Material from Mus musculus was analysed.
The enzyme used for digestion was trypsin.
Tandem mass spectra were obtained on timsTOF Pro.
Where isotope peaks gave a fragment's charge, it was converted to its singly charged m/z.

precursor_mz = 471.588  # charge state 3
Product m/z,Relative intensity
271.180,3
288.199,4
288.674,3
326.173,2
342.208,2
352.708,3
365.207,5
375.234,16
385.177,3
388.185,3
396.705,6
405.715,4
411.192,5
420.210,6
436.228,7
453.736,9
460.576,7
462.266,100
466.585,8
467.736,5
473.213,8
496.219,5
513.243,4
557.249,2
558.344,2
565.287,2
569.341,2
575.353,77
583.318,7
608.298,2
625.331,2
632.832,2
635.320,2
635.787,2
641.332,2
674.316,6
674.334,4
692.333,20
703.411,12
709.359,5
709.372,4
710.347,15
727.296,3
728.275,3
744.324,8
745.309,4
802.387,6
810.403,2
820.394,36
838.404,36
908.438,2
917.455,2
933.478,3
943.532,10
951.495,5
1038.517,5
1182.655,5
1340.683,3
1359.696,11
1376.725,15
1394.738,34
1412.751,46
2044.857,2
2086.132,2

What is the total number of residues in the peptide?
11 residues.

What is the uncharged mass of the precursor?
1411.742 Da, obtained as 3 × (m/z − 1.00728).

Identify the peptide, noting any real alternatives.
ETHQK(+86.04)QISSLR, 90%

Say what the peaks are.
  271.18 y2-NH3
  288.20 y2
  375.23 y3
  411.19 b6-NH3^2
  462.27 y4
  467.74 b7-NH3^2
  496.22 b4
  575.35 y5
  583.32 y9-NH3^2
  692.33 b5-H2O
  703.41 y6
  710.35 b5
  820.39 b6-H2O
  838.40 b6
  933.48 b7-H2O
  951.50 b7
  1038.52 b8
  1182.66 y9
  1412.75 p

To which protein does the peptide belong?
Kinesin-1 heavy chain (Kif5b, Q61768), residues 710 to 720.